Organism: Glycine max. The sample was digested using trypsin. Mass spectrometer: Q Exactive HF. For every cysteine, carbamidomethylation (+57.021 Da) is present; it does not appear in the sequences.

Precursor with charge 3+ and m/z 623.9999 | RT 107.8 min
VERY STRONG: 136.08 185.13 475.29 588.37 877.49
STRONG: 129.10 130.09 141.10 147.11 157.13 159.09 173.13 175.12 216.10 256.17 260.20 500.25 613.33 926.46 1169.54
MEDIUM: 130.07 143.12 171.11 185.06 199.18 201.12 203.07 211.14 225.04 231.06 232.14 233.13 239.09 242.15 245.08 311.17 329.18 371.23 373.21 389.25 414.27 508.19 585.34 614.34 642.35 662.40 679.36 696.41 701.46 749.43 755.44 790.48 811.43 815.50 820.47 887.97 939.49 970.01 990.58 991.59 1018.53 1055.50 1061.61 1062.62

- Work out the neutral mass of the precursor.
  The m/z less the proton mass (1.00728), all multiplied by 3, is 1868.978 Da.

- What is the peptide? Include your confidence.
  DDLRLPTDENLLSQIK (very high)

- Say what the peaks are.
  129.10	y1-H2O
130.09	y1-NH3
147.11	y1
203.07	a2
231.06	b2
260.20	y2
311.17	LSQ-H2O internal
329.18	LSQ internal
371.23	y3-NH3
475.29	y4
500.25	b4
585.34	a5
588.37	y5
613.33	b5
701.46	y6
811.43	b7
815.50	y7
820.47	y14(2+)
926.46	b8
1055.50	b9
1169.54	b10

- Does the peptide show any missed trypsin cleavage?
  Yes, 1: after R4.

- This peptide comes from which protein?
  Eukaryotic translation initiation factor 5A (EIF5A, C6ZHS3), residues 113 to 128; it is shared, with other genes numbering 1.

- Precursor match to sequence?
  Error -3.5 ppm vs. calculated m/z 624.0021.